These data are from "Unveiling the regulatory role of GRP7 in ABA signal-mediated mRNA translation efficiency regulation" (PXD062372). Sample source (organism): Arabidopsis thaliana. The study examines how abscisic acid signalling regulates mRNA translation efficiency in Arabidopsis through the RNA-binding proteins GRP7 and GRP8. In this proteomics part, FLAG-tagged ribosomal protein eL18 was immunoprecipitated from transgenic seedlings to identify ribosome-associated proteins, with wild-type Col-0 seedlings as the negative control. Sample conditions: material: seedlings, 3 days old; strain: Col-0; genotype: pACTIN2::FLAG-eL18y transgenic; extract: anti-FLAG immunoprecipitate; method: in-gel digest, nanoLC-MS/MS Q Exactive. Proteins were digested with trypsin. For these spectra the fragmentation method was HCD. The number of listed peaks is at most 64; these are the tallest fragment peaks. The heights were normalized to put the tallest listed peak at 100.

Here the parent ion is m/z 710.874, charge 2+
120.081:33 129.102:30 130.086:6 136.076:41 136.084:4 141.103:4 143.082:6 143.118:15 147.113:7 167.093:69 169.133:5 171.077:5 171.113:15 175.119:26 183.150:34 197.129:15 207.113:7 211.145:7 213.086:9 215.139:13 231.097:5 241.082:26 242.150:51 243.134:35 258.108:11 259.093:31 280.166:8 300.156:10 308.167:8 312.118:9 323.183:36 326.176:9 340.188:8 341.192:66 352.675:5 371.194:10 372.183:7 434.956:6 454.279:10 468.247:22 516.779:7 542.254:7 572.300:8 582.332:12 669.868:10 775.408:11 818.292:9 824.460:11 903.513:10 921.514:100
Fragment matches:
ion	m/z
y7	921.514
y2	341.192
b3	242.150
y2-18	323.183
y1-18	129.102
internal PLEQ	468.247
y4	582.332
internal PLEQIH[Carbamidomethyl]	775.408
y6	824.460
internal GLE	300.156
b4	371.194
y7-18	903.513
y3	454.279
internal EPL	340.188
y8-18^2+	516.779
y1	147.113
y1-17	130.086
Best match: AGLEEPLEQIH[Carbamidomethyl]K, very likely, 90%
Mods: carbamidomethylation on H11 | Formula: C62H101N17O21 | Monoisotopic mass: 1419.7358 Da | Order not fixed by the main ion series: A1-L3, L7-E8